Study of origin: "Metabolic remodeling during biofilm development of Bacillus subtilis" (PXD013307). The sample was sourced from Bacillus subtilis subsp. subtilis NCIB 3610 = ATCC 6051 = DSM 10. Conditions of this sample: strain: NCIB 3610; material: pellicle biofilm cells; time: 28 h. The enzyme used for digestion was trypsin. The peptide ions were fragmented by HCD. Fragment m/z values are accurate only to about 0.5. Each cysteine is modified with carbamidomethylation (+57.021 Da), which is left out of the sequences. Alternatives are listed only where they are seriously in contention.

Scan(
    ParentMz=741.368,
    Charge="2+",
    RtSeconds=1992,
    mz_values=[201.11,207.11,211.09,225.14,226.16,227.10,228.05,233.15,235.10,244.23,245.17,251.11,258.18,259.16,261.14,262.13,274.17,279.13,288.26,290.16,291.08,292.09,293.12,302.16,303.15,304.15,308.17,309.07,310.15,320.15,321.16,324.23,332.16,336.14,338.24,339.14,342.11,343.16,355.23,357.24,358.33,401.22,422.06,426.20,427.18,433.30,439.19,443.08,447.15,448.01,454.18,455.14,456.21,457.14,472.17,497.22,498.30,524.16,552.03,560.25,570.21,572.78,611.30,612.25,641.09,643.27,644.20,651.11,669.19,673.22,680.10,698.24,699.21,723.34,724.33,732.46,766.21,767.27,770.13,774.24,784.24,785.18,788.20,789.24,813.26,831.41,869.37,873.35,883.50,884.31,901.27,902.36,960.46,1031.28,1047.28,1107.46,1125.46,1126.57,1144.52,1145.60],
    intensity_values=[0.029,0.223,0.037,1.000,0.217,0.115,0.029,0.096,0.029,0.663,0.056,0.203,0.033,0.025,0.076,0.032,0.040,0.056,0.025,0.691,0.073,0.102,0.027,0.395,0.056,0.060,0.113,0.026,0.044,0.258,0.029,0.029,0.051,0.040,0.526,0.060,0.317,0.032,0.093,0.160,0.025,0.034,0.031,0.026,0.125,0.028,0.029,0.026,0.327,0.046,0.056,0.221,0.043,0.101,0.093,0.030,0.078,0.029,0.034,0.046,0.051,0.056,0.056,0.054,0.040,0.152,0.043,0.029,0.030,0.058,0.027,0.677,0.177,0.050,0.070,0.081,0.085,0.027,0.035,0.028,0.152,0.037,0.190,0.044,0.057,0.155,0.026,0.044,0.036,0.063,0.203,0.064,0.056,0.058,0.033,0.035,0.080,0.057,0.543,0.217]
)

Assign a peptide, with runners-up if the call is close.
HSIPYADPEDLPK, probability 99%

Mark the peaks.
207.11 [b2-H2O], 225.14 [b2], 244.23 [y2], 310.15 [a3], 320.15 [b3-H2O], 338.24 [b3], 357.24 [y3], 358.33 [y3 13C], 455.14 [y4-NH3], 456.21 [y4-NH3 13C], 472.17 [y4], 570.21 [a5], 669.19 [b6], 698.24 [y6], 699.21 [y6 13C], 732.46 [precursor-H2O++], 766.21 [b7-H2O], 767.27 [b7-H2O 13C], 784.24 [b7], 785.18 [b7 13C], 1107.46 [b10-H2O], 1125.46 [b10], 1144.52 [y10], 1145.60 [y10 13C]

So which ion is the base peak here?
The signal at m/z 225.14 corresponds to b2, namely the first 2 residues (HS), charge 1+.